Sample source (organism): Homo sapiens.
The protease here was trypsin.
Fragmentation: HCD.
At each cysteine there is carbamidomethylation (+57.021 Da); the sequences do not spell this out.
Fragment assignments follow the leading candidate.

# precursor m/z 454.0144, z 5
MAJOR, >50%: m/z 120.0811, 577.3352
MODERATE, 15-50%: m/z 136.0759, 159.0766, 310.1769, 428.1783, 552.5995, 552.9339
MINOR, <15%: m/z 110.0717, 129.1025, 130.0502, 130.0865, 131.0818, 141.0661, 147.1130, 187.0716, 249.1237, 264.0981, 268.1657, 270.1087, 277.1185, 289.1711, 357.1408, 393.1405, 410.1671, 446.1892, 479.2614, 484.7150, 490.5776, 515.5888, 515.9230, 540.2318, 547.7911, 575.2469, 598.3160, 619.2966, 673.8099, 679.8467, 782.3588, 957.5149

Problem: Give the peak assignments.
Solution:
147.1130  y1
310.1769  y2
577.3352  y5
289.1711  y5^2
957.5149  y8
479.2614  y8^2
547.7911  y9^2
598.3160  y10^2
679.8467  y11^2
515.5888  y13^3
159.0766  b2
446.1892  b5
129.1025  y1-H2O
130.0865  y1-NH3
141.0661  b2-H2O
270.1087  b3-H2O
357.1408  b4-H2O
428.1783  b5-H2O
575.2469  b6-H2O
131.0818  a2
187.0716  internal-EG
249.1237  internal-FE-CO
268.1657  internal-PGI
277.1185  internal-FE
110.0717  imm(H)
120.0811  imm(F)
136.0759  imm(Y)
515.9230  y13^3 M+1

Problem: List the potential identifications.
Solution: GTESAFEGEYTHHKDPGIYK
Conf.: 99%
Close rivals: n/a

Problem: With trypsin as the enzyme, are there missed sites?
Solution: 1 (after K14).

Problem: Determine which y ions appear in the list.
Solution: y1, y2, y5, y8, y9, y10, y11 and y13.

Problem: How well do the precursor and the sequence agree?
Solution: The expected m/z is 454.0140, making the error +0.8 ppm.

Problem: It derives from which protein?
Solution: Methionine-R-sulfoxide reductase B3 (MSRB3, Q8IXL7), residues 66 to 85.